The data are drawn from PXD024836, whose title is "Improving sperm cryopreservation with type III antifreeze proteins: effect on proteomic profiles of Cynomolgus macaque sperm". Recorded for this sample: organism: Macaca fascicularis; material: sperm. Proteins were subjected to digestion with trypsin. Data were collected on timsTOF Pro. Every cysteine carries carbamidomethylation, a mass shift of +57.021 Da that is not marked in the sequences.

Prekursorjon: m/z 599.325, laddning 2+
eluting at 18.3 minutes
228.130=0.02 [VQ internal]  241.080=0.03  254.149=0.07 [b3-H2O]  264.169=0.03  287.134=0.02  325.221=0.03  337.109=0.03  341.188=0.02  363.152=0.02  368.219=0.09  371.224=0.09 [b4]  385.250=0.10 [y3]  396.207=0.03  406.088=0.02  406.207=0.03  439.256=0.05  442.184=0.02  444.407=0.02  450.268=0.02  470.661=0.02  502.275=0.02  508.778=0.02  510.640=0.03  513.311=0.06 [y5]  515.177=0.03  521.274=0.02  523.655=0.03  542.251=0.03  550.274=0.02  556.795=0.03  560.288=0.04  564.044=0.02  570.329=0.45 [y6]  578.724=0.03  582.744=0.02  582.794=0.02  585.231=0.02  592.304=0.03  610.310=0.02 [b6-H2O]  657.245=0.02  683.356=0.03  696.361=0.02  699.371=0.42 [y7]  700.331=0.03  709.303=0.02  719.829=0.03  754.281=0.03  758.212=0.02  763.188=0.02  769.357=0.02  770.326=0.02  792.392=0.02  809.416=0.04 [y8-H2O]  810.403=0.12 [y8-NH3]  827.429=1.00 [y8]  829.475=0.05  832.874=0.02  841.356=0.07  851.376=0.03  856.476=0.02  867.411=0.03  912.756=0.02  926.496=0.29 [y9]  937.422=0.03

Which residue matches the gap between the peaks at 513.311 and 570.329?
Observed 57.018, residue mass 57.021, matched to glycine (G).

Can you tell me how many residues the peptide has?
The peptide is 12 residues long.

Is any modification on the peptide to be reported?
None to report.

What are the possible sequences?
GTLVQEGGAPIR - almost certain

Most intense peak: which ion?
The peak at m/z 827.429 belongs to y8, i.e. the last 8 residues (QEGGAPIR), charge 1+.

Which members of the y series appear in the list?
y3, y5, y6, y7, y8 and y9.